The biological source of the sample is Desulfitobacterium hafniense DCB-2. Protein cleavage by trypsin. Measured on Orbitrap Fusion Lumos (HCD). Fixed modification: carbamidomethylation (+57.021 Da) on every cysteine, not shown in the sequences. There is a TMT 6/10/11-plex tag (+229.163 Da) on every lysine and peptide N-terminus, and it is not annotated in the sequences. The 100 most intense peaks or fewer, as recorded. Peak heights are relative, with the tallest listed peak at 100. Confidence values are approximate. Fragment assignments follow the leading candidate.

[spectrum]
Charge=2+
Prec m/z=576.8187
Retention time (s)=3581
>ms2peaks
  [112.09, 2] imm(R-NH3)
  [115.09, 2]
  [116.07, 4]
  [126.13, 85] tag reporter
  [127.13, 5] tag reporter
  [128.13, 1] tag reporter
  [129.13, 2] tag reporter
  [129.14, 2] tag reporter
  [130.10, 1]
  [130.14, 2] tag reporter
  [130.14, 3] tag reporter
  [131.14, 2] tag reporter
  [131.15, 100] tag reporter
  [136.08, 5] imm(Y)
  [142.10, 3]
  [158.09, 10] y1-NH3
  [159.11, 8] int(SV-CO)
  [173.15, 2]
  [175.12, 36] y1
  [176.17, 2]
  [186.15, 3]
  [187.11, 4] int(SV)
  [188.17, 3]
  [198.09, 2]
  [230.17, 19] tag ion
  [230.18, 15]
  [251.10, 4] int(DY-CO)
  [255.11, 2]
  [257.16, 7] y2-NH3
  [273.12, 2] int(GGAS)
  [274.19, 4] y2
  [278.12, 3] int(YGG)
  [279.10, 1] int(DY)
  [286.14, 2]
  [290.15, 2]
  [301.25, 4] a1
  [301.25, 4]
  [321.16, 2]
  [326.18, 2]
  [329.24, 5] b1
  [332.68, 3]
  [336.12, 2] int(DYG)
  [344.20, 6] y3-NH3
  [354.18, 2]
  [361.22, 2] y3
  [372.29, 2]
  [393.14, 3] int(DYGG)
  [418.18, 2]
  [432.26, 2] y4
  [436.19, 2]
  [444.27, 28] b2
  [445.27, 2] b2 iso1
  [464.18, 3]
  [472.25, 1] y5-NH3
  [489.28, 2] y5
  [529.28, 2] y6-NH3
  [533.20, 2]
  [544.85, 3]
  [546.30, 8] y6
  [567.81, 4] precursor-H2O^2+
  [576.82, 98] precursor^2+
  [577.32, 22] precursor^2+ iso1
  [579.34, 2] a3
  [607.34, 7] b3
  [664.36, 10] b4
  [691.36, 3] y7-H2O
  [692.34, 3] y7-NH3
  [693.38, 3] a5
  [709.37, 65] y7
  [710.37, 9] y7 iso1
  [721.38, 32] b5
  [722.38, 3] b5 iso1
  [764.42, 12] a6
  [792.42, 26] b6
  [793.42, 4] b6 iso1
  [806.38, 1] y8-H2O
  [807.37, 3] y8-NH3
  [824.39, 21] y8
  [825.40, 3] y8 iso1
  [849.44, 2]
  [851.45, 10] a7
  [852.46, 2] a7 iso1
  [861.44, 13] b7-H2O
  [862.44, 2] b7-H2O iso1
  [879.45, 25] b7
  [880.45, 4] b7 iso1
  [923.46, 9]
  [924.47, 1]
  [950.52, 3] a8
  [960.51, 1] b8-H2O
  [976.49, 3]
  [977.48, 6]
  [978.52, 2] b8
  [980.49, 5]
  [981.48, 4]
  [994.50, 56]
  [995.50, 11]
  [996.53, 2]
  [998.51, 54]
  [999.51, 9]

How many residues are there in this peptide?
Residues: 9.

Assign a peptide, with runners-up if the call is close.
VDYGGASVR
How sure: confident

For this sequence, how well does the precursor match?
Using the theoretical m/z of 576.8142, one obtains an error of +7.9 ppm.

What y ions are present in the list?
y1, y2, y3, y4, y5, y6, y7 and y8.

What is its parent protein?
Reductive dehalogenase (Dhaf_0711, B8FVY9), residues 97 to 105; number of other genes with the same peptide: 1.